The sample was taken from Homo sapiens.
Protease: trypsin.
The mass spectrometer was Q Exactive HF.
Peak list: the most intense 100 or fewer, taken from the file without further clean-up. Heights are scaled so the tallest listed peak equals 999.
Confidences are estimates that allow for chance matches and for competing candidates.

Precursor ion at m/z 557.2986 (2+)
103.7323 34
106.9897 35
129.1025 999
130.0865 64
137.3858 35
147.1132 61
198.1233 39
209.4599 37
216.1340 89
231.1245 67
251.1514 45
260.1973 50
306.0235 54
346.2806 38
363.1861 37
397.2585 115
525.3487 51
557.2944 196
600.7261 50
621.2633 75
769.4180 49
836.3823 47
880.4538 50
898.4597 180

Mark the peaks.
129.1025 = y1-H2O | 130.0865 = y1-NH3 | 147.1132 = y1 | 198.1233 = b2-H2O | 216.1340 = b2 | 260.1973 = y2 | 397.2585 = y3 | 525.3487 = y4 | 557.2944 = precursor^2+ | 769.4180 = y6 | 836.3823 = b7-H2O | 880.4538 = y7-H2O | 898.4597 = y7

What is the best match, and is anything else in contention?
SKEEDKHLK
Certainty: very high

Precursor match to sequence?
Theoretical m/z = 557.2986, thus error = +0.1 ppm.

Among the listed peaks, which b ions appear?
b2.

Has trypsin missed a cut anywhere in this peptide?
Missed cleavages: 2; C-terminal to K2 and K6.